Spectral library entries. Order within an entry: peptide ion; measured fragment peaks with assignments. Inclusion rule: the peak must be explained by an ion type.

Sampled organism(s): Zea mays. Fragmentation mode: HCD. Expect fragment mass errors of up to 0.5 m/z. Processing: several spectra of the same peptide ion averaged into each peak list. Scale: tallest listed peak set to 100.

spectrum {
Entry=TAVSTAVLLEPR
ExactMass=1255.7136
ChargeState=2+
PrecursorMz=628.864
m/z 145.1 intensiteit 40 = a2
m/z 173.1 intensiteit 72 = b2
m/z 175.2 intensiteit 8 = y1
m/z 244.2 intensiteit 5 = a3
m/z 255.2 intensiteit 11 = y2-17 or b3-17
m/z 272.2 intensiteit 80 = y2 or b3
m/z 341.2 intensiteit 9 = b4-18
m/z 359.3 intensiteit 8 = b4
m/z 401.3 intensiteit 16 = y3
m/z 440.8 intensiteit 8 = y8-18(2+)
m/z 442.4 intensiteit 4 = b5-18
m/z 513.3 intensiteit 8 = b6-18
m/z 514.4 intensiteit 40 = y4
m/z 515.4 intensiteit 5 = y4 M+1
m/z 531.4 intensiteit 5 = b6
m/z 726.5 intensiteit 53 = y6
m/z 727.5 intensiteit 12 = y6 M+1
m/z 797.6 intensiteit 44 = y7
m/z 798.5 intensiteit 14 = y7 M+1
m/z 898.6 intensiteit 36 = y8
m/z 899.6 intensiteit 10 = y8 M+1
m/z 985.7 intensiteit 100 = y9
m/z 986.7 intensiteit 32 = y9 M+1
m/z 1084.7 intensiteit 25 = y10
m/z 1085.7 intensiteit 10 = y10 M+1
}
ID confidence: 0.99

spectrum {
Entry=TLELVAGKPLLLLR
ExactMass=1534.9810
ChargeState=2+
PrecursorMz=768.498
m/z 175.1 intensiteit 33 = y1
m/z 187.1 intensiteit 48 = a2
m/z 197.1 intensiteit 25 = b2-18
m/z 215.1 intensiteit 82 = b2
m/z 344.1 intensiteit 57 = b3
m/z 457.1 intensiteit 29 = b4
m/z 597.0 intensiteit 16 = y11(2+)
m/z 661.5 intensiteit 22 = y12(2+)
m/z 724.5 intensiteit 62 = y6
m/z 725.5 intensiteit 15 = y6 M+1
m/z 759.5 intensiteit 14 = precursor-18(2+)
m/z 852.6 intensiteit 11 = y7
m/z 909.5 intensiteit 55 = y8
m/z 910.5 intensiteit 19 = y8 M+1
m/z 980.6 intensiteit 100 = y9
m/z 981.6 intensiteit 42 = y9 M+1
m/z 1079.7 intensiteit 45 = y10
m/z 1080.6 intensiteit 25 = y10 M+1
m/z 1192.7 intensiteit 17 = y11
m/z 1193.6 intensiteit 10 = y11 M+1
m/z 1321.7 intensiteit 13 = y12
m/z 1322.8 intensiteit 12 = y12 M+1
}
ID confidence: 0.99

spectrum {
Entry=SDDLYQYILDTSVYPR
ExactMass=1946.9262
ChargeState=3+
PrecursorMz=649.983
m/z 175.1 intensiteit 91 = y1 or a2
m/z 255.2 intensiteit 55 = y2-17
m/z 272.1 intensiteit 92 = y2
m/z 318.2 intensiteit 63 = b3
m/z 594.4 intensiteit 75 = b5
m/z 621.5 intensiteit 55 = y5
m/z 722.5 intensiteit 92 = y6
m/z 837.5 intensiteit 100 = y7
m/z 950.6 intensiteit 98 = y8
}
ID confidence: 0.99

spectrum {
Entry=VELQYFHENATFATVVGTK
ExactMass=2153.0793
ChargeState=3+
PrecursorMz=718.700
m/z 136.2 intensiteit 14 = immonium Y
m/z 147.1 intensiteit 14 = y1
m/z 201.2 intensiteit 100 = a2
m/z 229.2 intensiteit 90 = b2
m/z 231.2 intensiteit 17 = y2-17
m/z 248.2 intensiteit 12 = y2
m/z 288.2 intensiteit 15 = y3-17
m/z 305.3 intensiteit 43 = y3
m/z 404.3 intensiteit 40 = y4
m/z 503.4 intensiteit 15 = y5
m/z 604.5 intensiteit 33 = y6
m/z 605.5 intensiteit 11 = y6 M+1
m/z 616.8 intensiteit 14 = b10(2+)
m/z 675.5 intensiteit 38 = y7
m/z 676.5 intensiteit 11 = y7 M+1
m/z 679.1 intensiteit 11 = y13-18(2+)
m/z 688.0 intensiteit 46 = y13(2+)
m/z 761.7 intensiteit 14 = y14(2+)
m/z 822.6 intensiteit 37 = y8
m/z 823.6 intensiteit 11 = y8 M+1
m/z 843.2 intensiteit 27 = y15(2+)
m/z 923.6 intensiteit 24 = y9
m/z 963.8 intensiteit 54 = y17(2+)
m/z 994.6 intensiteit 13 = y10
m/z 1028.4 intensiteit 18 = y18(2+)
m/z 1108.7 intensiteit 22 = y11
m/z 1237.7 intensiteit 25 = y12
m/z 1238.7 intensiteit 12 = y12 M+1
m/z 1374.8 intensiteit 19 = y13
}
ID confidence: 0.99